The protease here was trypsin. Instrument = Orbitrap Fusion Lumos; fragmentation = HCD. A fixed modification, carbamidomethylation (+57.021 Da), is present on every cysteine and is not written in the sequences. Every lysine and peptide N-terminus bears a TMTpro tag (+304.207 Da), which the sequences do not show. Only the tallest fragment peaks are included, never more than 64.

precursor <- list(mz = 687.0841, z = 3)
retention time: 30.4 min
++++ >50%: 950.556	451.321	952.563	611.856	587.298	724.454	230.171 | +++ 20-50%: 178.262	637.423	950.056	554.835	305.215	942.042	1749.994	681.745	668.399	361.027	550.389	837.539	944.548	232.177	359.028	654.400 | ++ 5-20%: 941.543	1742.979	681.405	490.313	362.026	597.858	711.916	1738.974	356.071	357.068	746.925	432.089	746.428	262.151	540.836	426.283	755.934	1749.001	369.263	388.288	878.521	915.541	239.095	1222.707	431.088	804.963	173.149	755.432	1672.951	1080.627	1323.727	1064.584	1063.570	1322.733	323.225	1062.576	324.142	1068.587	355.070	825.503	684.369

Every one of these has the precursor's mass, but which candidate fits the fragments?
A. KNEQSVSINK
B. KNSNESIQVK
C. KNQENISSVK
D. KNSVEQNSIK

Answer: C, KNQENISSVK.

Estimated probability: 0.99
Assignments:
mz,ion
305.215,tag ion
369.263,b1^2
426.283,b2^2
451.321,y1
490.313,b3^2
550.389,y2
554.835,b4^2
611.856,b5^2
637.423,y3
668.399,b6^2
681.405,prec-NH3^3
681.745,prec-NH3^3 isotope
711.916,b7^2
724.454,y4
746.428,b8-H2O^2
746.925,b8-NH3^2
755.432,b8^2
755.934,b8^2 isotope
804.963,b9^2
837.539,y5
1080.627,y7
1222.707,b5
1322.733,y9
1323.727,y9 isotope